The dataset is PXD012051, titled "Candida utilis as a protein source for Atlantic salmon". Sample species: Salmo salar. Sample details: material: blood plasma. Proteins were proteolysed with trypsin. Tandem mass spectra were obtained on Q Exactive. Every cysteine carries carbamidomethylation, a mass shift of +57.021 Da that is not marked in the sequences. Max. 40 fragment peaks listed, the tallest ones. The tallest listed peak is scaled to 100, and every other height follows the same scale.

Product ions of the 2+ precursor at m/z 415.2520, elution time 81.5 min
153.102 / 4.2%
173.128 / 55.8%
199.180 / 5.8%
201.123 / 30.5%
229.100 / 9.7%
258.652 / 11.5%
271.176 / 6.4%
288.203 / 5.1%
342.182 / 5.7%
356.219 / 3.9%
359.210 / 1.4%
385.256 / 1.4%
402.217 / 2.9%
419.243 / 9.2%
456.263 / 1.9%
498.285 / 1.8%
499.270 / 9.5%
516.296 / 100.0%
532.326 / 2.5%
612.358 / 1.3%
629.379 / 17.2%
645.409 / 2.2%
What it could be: {"SLIPMLR": "98%"}
Mods: none
Formula: C37H68N10O9S
Error: +0.4 ppm
Source protein: Complement C4 (LOC106573398, A0ABM3EVL7)
Residues: 688-694
Protein's organism: Salmo salar
Measured neutral mass: 828.489 Da
Assignments:
mz,ion
516.296,y4+
173.128,a2+
201.123,b2+
629.379,y5+
258.652,y4++
229.100,PM internal
499.270,y4-NH3+
419.243,y3+
271.176,y2-NH3+
342.182,IPM internal
288.203,y2+
402.217,y3-NH3+
498.285,y4-H2O+
612.358,y5-NH3+